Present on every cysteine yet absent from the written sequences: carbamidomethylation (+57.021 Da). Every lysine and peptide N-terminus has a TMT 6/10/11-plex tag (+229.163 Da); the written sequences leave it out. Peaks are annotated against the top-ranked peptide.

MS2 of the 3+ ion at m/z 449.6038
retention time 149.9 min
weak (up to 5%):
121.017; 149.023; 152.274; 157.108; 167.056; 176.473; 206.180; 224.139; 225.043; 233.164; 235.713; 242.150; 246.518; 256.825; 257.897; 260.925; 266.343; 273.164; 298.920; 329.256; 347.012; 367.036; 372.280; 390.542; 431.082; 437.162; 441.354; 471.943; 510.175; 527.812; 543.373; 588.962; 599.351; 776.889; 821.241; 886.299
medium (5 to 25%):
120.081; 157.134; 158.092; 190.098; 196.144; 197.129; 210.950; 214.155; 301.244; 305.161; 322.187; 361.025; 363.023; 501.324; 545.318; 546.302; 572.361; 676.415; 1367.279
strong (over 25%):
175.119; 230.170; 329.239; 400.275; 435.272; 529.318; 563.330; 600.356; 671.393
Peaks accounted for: 175.12 = y(1)+; 322.19 = y(2)+; 435.27 = y(3)+; 563.33 = y(4)+; 676.42 = y(5)+; 329.24 = b(1)+; 400.28 = b(2)+; 529.32 = b(3)+; 600.36 = b(4)+; 671.39 = b(5)+; 157.11 = y(1)-H2O+; 158.09 = y(1)-NH3+; 305.16 = y(2)-NH3+; 545.32 = y(4)-H2O+; 546.30 = y(4)-NH3+; 301.24 = a(1)+; 372.28 = a(2)+; 501.32 = a(3)+; 572.36 = a(4)+; 214.16 = int(IQ-CO); 242.15 = int(IQ); 120.08 = imm F; 230.17 = tag ion
Best hit: VAEAAIQIFR [very high, 99%]
Modified residues: only the fixed ones | Elemental formula: C59[13C]4H104N15[15N]O16 | Calculated mass: 1345.7921 Da | Matched intensity: 79% | Cleavages seen: 9 of 9 | Protein match: Sister chromatid cohesion protein PDS5 homolog A (PDS5A, Q29RF7) | Location: 694-703

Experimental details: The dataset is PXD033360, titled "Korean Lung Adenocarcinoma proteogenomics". Source species: Homo sapiens. Recorded for this sample: material: lung tissue; clinical group: never-smoker lung adenocarcinoma without EGFR or ALK alteration; extract: tryptic peptides, high-pH reversed-phase fraction, global proteome; fraction: 12. The protein sample was treated with trypsin for digestion. The measurements used Q Exactive as the mass spectrometer and HCD for fragmentation.